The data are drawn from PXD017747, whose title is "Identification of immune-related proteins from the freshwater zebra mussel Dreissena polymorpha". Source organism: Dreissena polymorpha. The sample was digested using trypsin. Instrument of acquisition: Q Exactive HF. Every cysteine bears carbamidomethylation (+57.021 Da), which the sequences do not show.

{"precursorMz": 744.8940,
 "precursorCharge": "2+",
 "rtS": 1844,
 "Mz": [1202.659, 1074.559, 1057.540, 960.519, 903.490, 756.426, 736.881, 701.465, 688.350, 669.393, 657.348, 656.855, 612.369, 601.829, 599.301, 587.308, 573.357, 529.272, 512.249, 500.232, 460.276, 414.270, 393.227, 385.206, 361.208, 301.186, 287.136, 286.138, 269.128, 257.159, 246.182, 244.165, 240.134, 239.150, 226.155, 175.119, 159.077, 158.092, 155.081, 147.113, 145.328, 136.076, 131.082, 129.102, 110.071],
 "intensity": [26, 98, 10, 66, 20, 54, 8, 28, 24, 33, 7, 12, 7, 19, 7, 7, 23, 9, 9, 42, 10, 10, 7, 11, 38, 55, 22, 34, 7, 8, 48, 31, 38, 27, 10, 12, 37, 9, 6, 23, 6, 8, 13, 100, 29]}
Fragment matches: 129.102: y1-18, 131.082: a2, 147.113: y1, 155.081: internal GP, 159.077: b2, 226.155: y2-18, 244.165: y2, 257.159: internal QK, 269.128: b3-18, 287.136: b3, 301.186: y3, 414.270: y4, 512.249: b5-17, 529.272: b5, 601.829: y12^2, 612.369: y6, 656.855: y13-18^2, 657.348: y13-17^2, 669.393: y7, 756.426: y8, 903.490: y9, 960.519: y10, 1057.540: y11-17, 1074.559: y11, 1202.659: y12
Peptide: SAQKNGFSGPTLGPK
Posterior probability: 99%
Calculated mass: 1487.7732 Da
Explained intensity: 62%
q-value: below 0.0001
Neutral mass: 1487.773 Da